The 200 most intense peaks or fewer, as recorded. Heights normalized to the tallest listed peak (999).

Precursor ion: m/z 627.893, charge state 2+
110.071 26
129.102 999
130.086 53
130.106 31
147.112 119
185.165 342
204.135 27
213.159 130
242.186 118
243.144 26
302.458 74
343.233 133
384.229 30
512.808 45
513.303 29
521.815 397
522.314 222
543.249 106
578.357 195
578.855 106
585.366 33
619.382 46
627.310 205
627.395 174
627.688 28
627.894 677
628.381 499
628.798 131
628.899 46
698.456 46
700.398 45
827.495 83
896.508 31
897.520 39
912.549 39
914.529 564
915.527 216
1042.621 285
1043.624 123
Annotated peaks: 147.112 y1 | 343.233 y3 | 585.366 y5 | 698.456 y6 | 827.495 y7 | 914.529 y8 | 1042.621 y9 | 521.815 y9++ | 578.357 y10++ | 213.159 b2 | 912.549 b8 | 129.102 y1-H2O | 130.086 y1-NH3 | 512.808 y9-H2O++ | 513.303 y9-NH3++ | 185.165 a2 | 619.382 p-NH3++ | 627.894 p++ | 242.186 internal LK | 243.144 internal NK | 130.106 y1-H2O 13C | 522.314 y9++ 13C | 578.855 y10++ 13C | 915.527 y8 13C | 1043.624 y9 13C
Putative peptide: VLKSELNKPVK
Confidence in the match: 99%
Lower-ranked matches: -
Chemical formula: C57H103N15O16
Explained intensity: 78%
Cleavages seen: 8 of 10
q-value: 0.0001
Species: Nasonia vitripennis
Neutral mass: 1253.771 Da

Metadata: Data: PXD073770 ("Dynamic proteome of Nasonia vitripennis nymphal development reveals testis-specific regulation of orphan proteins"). Sample from Nasonia vitripennis. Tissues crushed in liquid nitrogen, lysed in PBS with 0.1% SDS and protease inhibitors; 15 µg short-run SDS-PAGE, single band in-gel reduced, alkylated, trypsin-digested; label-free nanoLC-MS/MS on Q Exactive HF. For digestion, trypsin was used. Measurements were performed with Q Exactive HF as the instrument.